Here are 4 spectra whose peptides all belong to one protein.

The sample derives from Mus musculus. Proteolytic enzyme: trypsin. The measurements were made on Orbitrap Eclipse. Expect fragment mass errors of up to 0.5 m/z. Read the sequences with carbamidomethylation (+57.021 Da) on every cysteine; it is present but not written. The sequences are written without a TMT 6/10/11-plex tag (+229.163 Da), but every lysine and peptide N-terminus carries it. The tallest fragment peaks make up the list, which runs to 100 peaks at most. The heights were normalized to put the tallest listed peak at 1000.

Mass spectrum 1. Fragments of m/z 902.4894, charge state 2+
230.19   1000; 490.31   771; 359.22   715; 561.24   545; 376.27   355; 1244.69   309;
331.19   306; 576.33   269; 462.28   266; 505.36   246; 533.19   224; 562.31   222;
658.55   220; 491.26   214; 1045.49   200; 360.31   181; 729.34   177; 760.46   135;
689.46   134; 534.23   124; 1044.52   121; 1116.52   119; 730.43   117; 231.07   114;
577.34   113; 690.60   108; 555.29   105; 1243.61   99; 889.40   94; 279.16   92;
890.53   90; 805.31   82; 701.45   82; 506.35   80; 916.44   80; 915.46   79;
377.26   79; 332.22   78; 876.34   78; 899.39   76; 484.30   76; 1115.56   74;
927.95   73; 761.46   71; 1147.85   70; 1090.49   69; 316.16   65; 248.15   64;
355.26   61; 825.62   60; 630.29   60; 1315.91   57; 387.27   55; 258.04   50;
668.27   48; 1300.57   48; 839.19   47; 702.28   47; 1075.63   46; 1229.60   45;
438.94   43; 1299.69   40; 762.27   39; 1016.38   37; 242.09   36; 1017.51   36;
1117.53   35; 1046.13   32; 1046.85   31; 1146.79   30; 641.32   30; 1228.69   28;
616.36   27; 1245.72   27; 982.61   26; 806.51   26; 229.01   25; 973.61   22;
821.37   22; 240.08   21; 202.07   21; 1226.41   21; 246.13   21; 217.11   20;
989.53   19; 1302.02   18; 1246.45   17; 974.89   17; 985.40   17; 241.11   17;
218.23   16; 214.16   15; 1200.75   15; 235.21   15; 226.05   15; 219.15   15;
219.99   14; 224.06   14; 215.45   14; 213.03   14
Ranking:
* EMAPAWEALAEK, near certain
Fragment ions: a1 at 331.19, b1 at 359.22, b1+i at 360.31, y1 at 376.27, y1+i at 377.26, a2 at 462.28, b2 at 490.31, b2+i at 491.26, y2 at 505.36, y2+i at 506.35, a3 at 533.19, b3 at 561.24, b3+i at 562.31, y3 at 576.33, y3+i at 577.34, a4 at 630.29, y4 at 689.46, a5 at 701.45, b5 at 729.34, y5 at 760.46, y5+i at 761.46, y6 at 889.40, b6 at 915.46, b7 at 1044.52, y7 at 1075.63, b8 at 1115.56, y8 at 1146.79, b9 at 1228.69, y9 at 1243.61, b10 at 1299.69

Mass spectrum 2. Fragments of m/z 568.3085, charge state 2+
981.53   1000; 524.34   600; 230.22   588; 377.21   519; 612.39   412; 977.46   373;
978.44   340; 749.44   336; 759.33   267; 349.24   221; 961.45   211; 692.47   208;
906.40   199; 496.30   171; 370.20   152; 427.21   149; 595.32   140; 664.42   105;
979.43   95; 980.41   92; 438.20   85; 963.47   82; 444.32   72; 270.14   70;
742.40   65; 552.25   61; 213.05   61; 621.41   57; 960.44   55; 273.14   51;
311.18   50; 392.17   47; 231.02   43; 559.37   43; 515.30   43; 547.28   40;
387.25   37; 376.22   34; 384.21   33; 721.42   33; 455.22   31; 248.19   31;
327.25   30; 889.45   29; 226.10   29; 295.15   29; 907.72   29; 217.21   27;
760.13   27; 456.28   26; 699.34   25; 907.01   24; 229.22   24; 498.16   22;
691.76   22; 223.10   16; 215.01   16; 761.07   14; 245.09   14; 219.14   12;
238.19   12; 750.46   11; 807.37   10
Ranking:
* FFPAGPDR, near certain
Fragment ions: y2-NH3 at 273.14, a1 at 349.24, y3-NH3 at 370.20, b1 at 377.21, y3 at 387.25, y4-NH3 at 427.21, y4 at 444.32, a2 at 496.30, y5 at 515.30, b2 at 524.34, p-H2O²⁺ at 559.37, y6-NH3 at 595.32, y6 at 612.39, b3 at 621.41, a4 at 664.42, b4 at 692.47, a5 at 721.42, y7-NH3 at 742.40, b5 at 749.44, b5+i at 750.46, y7 at 759.33, b7 at 961.45

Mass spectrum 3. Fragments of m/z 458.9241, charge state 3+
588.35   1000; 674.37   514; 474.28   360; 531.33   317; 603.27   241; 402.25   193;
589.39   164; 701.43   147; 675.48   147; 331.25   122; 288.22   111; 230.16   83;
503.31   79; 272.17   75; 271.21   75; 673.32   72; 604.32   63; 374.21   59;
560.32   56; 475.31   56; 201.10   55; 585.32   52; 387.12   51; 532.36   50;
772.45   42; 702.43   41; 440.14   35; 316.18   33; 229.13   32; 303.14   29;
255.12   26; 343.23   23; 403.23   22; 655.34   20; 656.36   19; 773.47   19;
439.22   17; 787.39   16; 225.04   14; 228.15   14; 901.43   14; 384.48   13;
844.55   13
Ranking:
* TAEGIAEWLR, near certain
Fragment ions: y2-NH3 at 271.21, y2 at 288.22, a1 at 303.14, b1 at 331.25, a2 at 374.21, b2 at 402.25, b2+i at 403.23, y3 at 474.28, y3+i at 475.31, a3 at 503.31, b3 at 531.33, b3+i at 532.36, a4 at 560.32, y4-H2O at 585.32, b4 at 588.35, b4+i at 589.39, y4 at 603.27, y4+i at 604.32, y5 at 674.37, y5+i at 675.48, b5 at 701.43, b5+i at 702.43, b6 at 772.45, b6+i at 773.47, y6 at 787.39, y7 at 844.55, b7 at 901.43

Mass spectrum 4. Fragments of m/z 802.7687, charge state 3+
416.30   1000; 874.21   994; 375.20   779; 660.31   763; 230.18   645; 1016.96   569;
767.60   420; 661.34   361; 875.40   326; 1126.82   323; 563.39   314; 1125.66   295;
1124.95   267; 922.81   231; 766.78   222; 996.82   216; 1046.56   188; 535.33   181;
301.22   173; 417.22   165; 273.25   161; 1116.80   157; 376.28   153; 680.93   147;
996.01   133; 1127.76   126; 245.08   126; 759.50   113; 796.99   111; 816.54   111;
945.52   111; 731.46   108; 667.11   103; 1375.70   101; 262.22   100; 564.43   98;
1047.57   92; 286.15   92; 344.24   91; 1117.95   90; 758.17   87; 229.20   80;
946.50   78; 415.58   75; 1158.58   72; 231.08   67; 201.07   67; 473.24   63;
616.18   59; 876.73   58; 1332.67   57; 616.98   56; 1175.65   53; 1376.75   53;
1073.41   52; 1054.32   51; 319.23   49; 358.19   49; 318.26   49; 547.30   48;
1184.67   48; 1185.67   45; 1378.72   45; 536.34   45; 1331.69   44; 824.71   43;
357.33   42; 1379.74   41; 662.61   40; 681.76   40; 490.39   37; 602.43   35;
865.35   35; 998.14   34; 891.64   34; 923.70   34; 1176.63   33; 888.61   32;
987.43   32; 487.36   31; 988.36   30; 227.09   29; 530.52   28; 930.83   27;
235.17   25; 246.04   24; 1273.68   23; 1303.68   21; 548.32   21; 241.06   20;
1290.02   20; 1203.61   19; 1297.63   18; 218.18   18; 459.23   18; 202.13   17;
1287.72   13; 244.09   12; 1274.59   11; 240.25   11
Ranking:
* ADFPVDKETGLDLGDLSR, near certain
Fragment ions: y2-NH3 at 245.08, y2 at 262.22, a1 at 273.25, b1 at 301.22, y3-NH3 at 358.19, y3 at 375.20, y3+i at 376.28, b2 at 416.30, b2+i at 417.22, y4 at 490.39, a3 at 535.33, y5 at 547.30, y5+i at 548.32, b3 at 563.39, b3+i at 564.43, b4 or y6 at 660.31, b8²⁺ at 680.93, b9²⁺ or a5 at 731.46, b5 at 759.50, y12²⁺ at 766.78, p-H2O³⁺ at 796.99, b11²⁺ at 816.54, y14²⁺ or b12²⁺ at 874.21, y8 at 888.61, y15²⁺ at 922.81, y9 at 945.52, y9+i at 946.50, y16²⁺ at 996.01, b15²⁺ at 1016.96, y10 at 1046.56, y10+i at 1047.57, b17²⁺ at 1116.80, y11-NH3 at 1158.58, y11 at 1175.65, y11+i at 1176.63

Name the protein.
Protein disulfide-isomerase A2 (Pdia2, D3Z6P0).

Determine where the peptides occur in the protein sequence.
TAEGIAEWLR (142-151), ADFPVDKETGLDLGDLSR (235-252), EMAPAWEALAEK (426-437), FFPAGPDR (469-476).

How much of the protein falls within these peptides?
Together they cover 48 out of 527 residues (9%).